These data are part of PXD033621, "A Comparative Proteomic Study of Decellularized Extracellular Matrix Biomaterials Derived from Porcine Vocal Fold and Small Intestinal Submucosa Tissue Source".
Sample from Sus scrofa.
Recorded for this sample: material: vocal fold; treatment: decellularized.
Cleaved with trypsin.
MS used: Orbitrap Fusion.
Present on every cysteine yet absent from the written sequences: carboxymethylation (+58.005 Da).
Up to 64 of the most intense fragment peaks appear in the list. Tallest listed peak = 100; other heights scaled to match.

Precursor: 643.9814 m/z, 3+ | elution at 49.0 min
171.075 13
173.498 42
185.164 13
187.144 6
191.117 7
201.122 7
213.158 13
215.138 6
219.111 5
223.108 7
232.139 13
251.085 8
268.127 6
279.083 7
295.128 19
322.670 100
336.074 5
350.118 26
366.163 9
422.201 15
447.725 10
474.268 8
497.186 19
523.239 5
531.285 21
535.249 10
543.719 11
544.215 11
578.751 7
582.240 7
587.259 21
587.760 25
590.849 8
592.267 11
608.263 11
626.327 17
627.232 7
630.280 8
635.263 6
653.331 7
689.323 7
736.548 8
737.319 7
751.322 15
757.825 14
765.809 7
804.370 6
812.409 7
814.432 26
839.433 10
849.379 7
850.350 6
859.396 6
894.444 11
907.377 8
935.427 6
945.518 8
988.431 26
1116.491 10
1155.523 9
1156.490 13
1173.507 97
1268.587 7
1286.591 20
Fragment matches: y2 +GR at 232.139 | y4 +LE at 474.268 | y5 +G at 531.285 | y6^2 +P(ox) at 322.670 | y8 +GL at 814.432 | b3 +GPP(ox) at 268.127 | b5 +GP at 422.201 | b6 +P(ox) at 535.249 | b7 +G at 592.267 | b8 +P at 689.323 | b10 +P(ox)G at 859.396 | b11 +E at 988.431 | b12 +Q at 1116.491 | b13 +G at 1173.507 | b14 +L at 1286.591 | y6-18 at 626.327 | b13-17 at 1156.490 | b14-18 at 1268.587 | int(P(ox)G) at 171.075
First choice: GPP(ox)GPP(ox)GPP(ox)GEQGLP(ox)GLEGR
How sure: outside chance, 35%
Other candidates: GP(ox)PGPP(ox)GPP(ox)GEQGLP(ox)GLEGR (outside chance, 25%); something unlisted (uncertain, 40%)
The doubt is over which residue is modified.
Measured neutral mass: 1928.922 Da